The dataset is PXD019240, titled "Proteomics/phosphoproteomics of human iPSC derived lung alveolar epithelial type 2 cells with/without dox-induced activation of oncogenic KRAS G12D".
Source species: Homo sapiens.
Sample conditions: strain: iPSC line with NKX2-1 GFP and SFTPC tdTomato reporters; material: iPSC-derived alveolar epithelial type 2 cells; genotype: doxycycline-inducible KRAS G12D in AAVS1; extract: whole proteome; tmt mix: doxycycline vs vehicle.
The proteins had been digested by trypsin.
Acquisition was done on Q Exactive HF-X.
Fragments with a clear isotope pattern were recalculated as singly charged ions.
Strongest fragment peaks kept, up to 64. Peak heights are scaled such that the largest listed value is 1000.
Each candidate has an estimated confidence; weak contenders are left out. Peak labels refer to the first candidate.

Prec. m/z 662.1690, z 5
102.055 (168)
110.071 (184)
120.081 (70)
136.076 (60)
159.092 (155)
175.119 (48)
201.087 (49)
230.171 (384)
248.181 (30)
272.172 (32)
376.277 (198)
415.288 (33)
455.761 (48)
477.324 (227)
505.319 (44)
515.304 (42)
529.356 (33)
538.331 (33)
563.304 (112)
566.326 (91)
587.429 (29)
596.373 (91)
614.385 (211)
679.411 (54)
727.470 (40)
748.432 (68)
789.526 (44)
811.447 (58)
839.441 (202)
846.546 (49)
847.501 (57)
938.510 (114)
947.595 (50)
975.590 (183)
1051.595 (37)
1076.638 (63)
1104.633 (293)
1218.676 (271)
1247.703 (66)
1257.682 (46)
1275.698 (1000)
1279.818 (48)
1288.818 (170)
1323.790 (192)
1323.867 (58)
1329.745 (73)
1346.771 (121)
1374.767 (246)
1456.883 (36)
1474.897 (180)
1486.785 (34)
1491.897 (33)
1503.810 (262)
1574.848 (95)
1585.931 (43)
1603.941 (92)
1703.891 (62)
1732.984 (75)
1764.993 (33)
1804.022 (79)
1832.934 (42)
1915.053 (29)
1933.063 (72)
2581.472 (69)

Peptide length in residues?
Its length is 21 residues.

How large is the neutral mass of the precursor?
Result 3305.809 Da; calc: (m/z − 1.00728) × 5.

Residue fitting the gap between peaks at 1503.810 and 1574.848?
Between the peaks lies a gap of 71.038, matching alanine (A), for which the residue mass is 71.037.

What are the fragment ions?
[(376.277, "y1"), (477.324, "y2"), (614.385, "y3"), (727.470, "y4"), (1288.818, "y7"), (1474.897, "y8"), (1603.941, "y9"), (1732.984, "y10"), (1804.022, "y11"), (1933.063, "y12"), (587.429, "b1"), (789.526, "b3"), (846.546, "b4"), (975.590, "b5"), (1104.633, "b6"), (1218.676, "b7"), (1275.698, "b8"), (1374.767, "b9"), (1503.810, "b10"), (1574.848, "b11"), (1703.891, "b12"), (1832.934, "b13"), (596.373, "y3-H2O"), (1456.883, "y8-H2O"), (1585.931, "y9-H2O"), (1915.053, "y12-H2O"), (1257.682, "b8-H2O"), (1486.785, "b10-NH3"), (947.595, "a5"), (1076.638, "a6"), (1247.703, "a8"), (1346.771, "a9"), (201.087, "internal EA"), (415.288, "internal GK(tmt)"), (748.432, "internal WGK(tmt)F"), (102.055, "imm. E"), (110.071, "imm. H"), (120.081, "imm. F"), (159.092, "imm. W"), (230.171, "tag ion")]

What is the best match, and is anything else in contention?
(tmt)-K(tmt)TTGEENGVEAEEWGK(tmt)FLHTK(tmt) - very high, 99%

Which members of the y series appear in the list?
y1, y2, y3, y4, y7, y8, y9, y10, y11 and y12.

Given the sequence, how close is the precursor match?
That is an error of +0.6 ppm, since the calculated m/z is 662.1686.

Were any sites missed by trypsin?
2, located after K1 and K16.

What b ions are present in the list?
b1, b3, b4, b5, b6, b7, b8, b9, b10, b11, b12 and b13.